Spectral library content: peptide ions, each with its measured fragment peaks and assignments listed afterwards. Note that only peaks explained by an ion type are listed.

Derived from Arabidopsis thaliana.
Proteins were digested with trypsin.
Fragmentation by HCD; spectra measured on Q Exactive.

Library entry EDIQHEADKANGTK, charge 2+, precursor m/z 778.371
- m/z 110.072 intensidad 0.11 (imm. H)
- m/z 129.102 intensidad 0.08 (y1-H2O)
- m/z 130.086 intensidad 0.04 (y1-NH3)
- m/z 147.113 intensidad 0.10 (y1)
- m/z 227.066 intensidad 0.05 (b2-H2O)
- m/z 242.150 intensidad 0.08 (int(IQ))
- m/z 245.077 intensidad 0.23 (b2)
- m/z 248.160 intensidad 0.08 (y2)
- m/z 267.108 intensidad 0.04 (int(HE))
- m/z 305.182 intensidad 0.21 (y3)
- m/z 340.150 intensidad 0.10 (b3-H2O)
- m/z 357.178 intensidad 0.05 (int(DIQ))
- m/z 358.160 intensidad 0.11 (b3)
- m/z 419.225 intensidad 0.12 (y4)
- m/z 486.220 intensidad 0.07 (b4)
- m/z 490.262 intensidad 0.12 (y5)
- m/z 527.251 intensidad 0.04 (y10-NH3++)
- m/z 535.765 intensidad 0.30 (y10++)
- m/z 590.789 intensidad 0.15 (y11-H2O++)
- m/z 591.283 intensidad 0.23 (y11-NH3++)
- m/z 595.283 intensidad 0.11 (a5)
- m/z 599.795 intensidad 0.09 (y11++)
- m/z 605.268 intensidad 0.07 (b5-H2O)
- m/z 618.356 intensidad 0.24 (y6)
- m/z 623.279 intensidad 0.18 (b5)
- m/z 647.827 intensidad 0.05 (y12-NH3++)
- m/z 656.336 intensidad 0.38 (y12++)
- m/z 696.320 intensidad 0.04 (b13-H2O++)
- m/z 696.811 intensidad 0.05 (b13-NH3++)
- m/z 713.850 intensidad 0.10 (y13++)
- m/z 733.383 intensidad 0.09 (y7)
- m/z 734.310 intensidad 0.06 (b6-H2O)
- m/z 752.323 intensidad 0.21 (b6)
- m/z 769.366 intensidad 0.87 (prec-H2O++)
- m/z 769.863 intensidad 1.00 (prec-NH3++)
- m/z 804.419 intensidad 0.25 (y8)
- m/z 823.358 intensidad 0.08 (b7)
- m/z 915.459 intensidad 0.06 (y9-H2O)
- m/z 916.444 intensidad 0.07 (y9-NH3)
- m/z 920.374 intensidad 0.07 (b8-H2O)
- m/z 933.462 intensidad 0.37 (y9)
- m/z 938.386 intensidad 0.17 (b8)
- m/z 1052.504 intensidad 0.05 (y10-H2O)
- m/z 1053.496 intensidad 0.07 (y10-NH3)
- m/z 1066.472 intensidad 0.05 (b9)
- m/z 1070.522 intensidad 0.46 (y10)
- m/z 1119.500 intensidad 0.07 (b10-H2O)
- m/z 1181.557 intensidad 0.06 (y11-NH3)
- m/z 1198.575 intensidad 0.05 (y11)
Posterior probability: 99%

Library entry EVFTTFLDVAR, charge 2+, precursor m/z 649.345
- m/z 102.055 intensidad 0.08 (a1)
- m/z 120.081 intensidad 1.00 (imm. F)
- m/z 175.119 intensidad 0.13 (y1)
- m/z 201.123 intensidad 0.82 (a2)
- m/z 211.107 intensidad 0.16 (b2-H2O)
- m/z 221.128 intensidad 0.18 (int(FT-CO))
- m/z 229.118 intensidad 0.45 (b2)
- m/z 231.113 intensidad 0.10 (int(FT-H2O))
- m/z 246.156 intensidad 0.08 (y2)
- m/z 249.123 intensidad 0.17 (int(FT))
- m/z 345.224 intensidad 0.24 (y3)
- m/z 358.176 intensidad 0.08 (b3-H2O)
- m/z 376.186 intensidad 0.07 (b3)
- m/z 402.223 intensidad 0.05 (y7-H2O++)
- m/z 459.222 intensidad 0.09 (b4-H2O)
- m/z 460.252 intensidad 0.24 (y4)
- m/z 526.282 intensidad 0.05 (y9-H2O++)
- m/z 573.336 intensidad 0.36 (y5)
- m/z 720.403 intensidad 0.61 (y6)
- m/z 821.450 intensidad 0.68 (y7)
- m/z 922.498 intensidad 0.59 (y8)
- m/z 1069.566 intensidad 0.57 (y9)
Posterior probability: 99%

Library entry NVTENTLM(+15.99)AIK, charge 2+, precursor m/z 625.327
- m/z 102.055 intensidad 0.11 (imm. E)
- m/z 129.102 intensidad 0.31 (y1-H2O)
- m/z 130.086 intensidad 0.10 (y1-NH3)
- m/z 147.113 intensidad 0.21 (y1)
- m/z 186.124 intensidad 1.00 (a2)
- m/z 214.118 intensidad 0.25 (b2)
- m/z 312.153 intensidad 0.09 (int(VTE-H2O))
- m/z 315.166 intensidad 0.07 (b3)
- m/z 330.166 intensidad 0.08 (int(VTE))
- m/z 478.266 intensidad 0.06 (y4)
- m/z 806.442 intensidad 0.12 (y7)
- m/z 935.491 intensidad 0.11 (y8)
- m/z 972.540 intensidad 0.25 (y9-CH4SO)
Posterior probability: 99%

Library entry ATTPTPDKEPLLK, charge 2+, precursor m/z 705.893
- m/z 102.055 intensidad 0.18 (imm. E)
- m/z 129.102 intensidad 0.62 (y1-H2O)
- m/z 130.086 intensidad 0.23 (y1-NH3)
- m/z 145.097 intensidad 0.10 (a2)
- m/z 147.113 intensidad 0.56 (y1)
- m/z 155.082 intensidad 0.21 (b2-H2O)
- m/z 171.113 intensidad 0.30 (int(TP-CO))
- m/z 173.092 intensidad 0.23 (b2)
- m/z 199.108 intensidad 0.43 (int(TP))
- m/z 256.129 intensidad 0.67 (b3-H2O)
- m/z 258.146 intensidad 0.06 (int(KE))
- m/z 260.197 intensidad 0.25 (y2)
- m/z 341.182 intensidad 0.06 (int(PDK))
- m/z 470.279 intensidad 0.47 (y8++)
- m/z 470.336 intensidad 0.39 (y4)
- m/z 520.803 intensidad 0.11 (y9++)
- m/z 560.325 intensidad 0.19 (y10-H2O++)
- m/z 569.329 intensidad 0.76 (y10++)
- m/z 610.848 intensidad 0.36 (y11-H2O++)
- m/z 619.853 intensidad 0.54 (y11++)
- m/z 668.324 intensidad 0.07 (int(PTPDKE))
- m/z 670.377 intensidad 0.06 (y12++)
- m/z 696.890 intensidad 0.19 (prec-H2O++)
- m/z 727.476 intensidad 0.13 (y6)
- m/z 939.551 intensidad 1.00 (y8)
- m/z 941.453 intensidad 0.09 (b9)
- m/z 1040.596 intensidad 0.14 (y9)
- m/z 1137.651 intensidad 0.74 (y10)
- m/z 1151.598 intensidad 0.17 (b11)
- m/z 1238.693 intensidad 0.07 (y11)
- m/z 1264.668 intensidad 0.07 (b12)
Posterior probability: 99%

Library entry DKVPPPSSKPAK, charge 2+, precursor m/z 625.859
- m/z 129.102 intensidad 0.12 (y1-H2O)
- m/z 147.113 intensidad 0.03 (y1)
- m/z 195.113 intensidad 0.03 (int(PP))
- m/z 226.119 intensidad 0.14 (b2-H2O)
- m/z 244.129 intensidad 0.33 (b2)
- m/z 298.178 intensidad 0.01 (y3-NH3)
- m/z 315.203 intensidad 0.10 (y3)
- m/z 325.187 intensidad 0.20 (b3-H2O)
- m/z 326.168 intensidad 0.05 (b3-NH3)
- m/z 343.198 intensidad 0.50 (b3)
- m/z 397.233 intensidad 0.01 (y8-H2O++)
- m/z 406.237 intensidad 0.13 (y8++)
- m/z 440.252 intensidad 0.01 (b4)
- m/z 445.759 intensidad 0.03 (y9-H2O++)
- m/z 454.764 intensidad 0.46 (y9++)
- m/z 497.272 intensidad 0.03 (int(PPSSK))
- m/z 504.297 intensidad 0.03 (y10++)
- m/z 594.323 intensidad 0.11 (int(PPPSSK))
- m/z 714.416 intensidad 0.07 (y7)
- m/z 811.467 intensidad 0.14 (y8)
- m/z 890.514 intensidad 0.04 (y9-H2O)
- m/z 908.520 intensidad 1.00 (y9)
- m/z 1007.588 intensidad 0.06 (y10)
Posterior probability: 99%

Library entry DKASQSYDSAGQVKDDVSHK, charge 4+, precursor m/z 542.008
- m/z 226.119 intensidad 0.20 (b2-H2O)
- m/z 266.161 intensidad 0.08 (y2-H2O)
- m/z 284.171 intensidad 0.18 (y2)
- m/z 297.155 intensidad 0.09 (b3-H2O)
- m/z 315.166 intensidad 0.09 (b3)
- m/z 470.271 intensidad 0.11 (y4)
- m/z 512.247 intensidad 0.09 (b5-H2O)
- m/z 513.225 intensidad 0.08 (b5-NH3)
- m/z 556.789 intensidad 0.46 (y10++)
- m/z 592.305 intensidad 0.27 (y11++)
- m/z 599.280 intensidad 0.33 (b6-H2O)
- m/z 617.291 intensidad 0.28 (b6)
- m/z 626.821 intensidad 0.08 (y12-H2O++)
- m/z 635.823 intensidad 0.54 (y12++)
- m/z 684.337 intensidad 0.47 (y13-H2O++)
- m/z 693.335 intensidad 1.00 (y13++)
- m/z 700.319 intensidad 0.08 (y6)
- m/z 818.380 intensidad 0.08 (y15++)
- m/z 828.417 intensidad 0.40 (y7)
Posterior probability: 99%